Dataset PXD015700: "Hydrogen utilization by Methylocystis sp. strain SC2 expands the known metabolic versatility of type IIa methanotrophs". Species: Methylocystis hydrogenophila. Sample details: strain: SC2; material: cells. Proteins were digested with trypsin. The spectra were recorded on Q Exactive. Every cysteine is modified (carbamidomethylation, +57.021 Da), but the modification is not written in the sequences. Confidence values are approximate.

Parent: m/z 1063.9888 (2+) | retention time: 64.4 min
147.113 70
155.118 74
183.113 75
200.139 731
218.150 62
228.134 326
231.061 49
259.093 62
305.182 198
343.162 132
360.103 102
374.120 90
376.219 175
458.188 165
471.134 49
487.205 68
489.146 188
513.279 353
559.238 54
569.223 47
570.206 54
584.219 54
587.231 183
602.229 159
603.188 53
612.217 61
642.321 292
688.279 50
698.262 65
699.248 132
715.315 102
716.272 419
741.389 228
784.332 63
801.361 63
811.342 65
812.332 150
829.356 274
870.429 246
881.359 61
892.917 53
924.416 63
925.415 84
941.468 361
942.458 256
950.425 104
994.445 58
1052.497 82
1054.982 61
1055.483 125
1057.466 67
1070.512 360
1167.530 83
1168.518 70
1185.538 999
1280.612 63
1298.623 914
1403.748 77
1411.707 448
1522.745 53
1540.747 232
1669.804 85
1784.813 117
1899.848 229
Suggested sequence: no reliable match
Observed mass: 2125.963 Da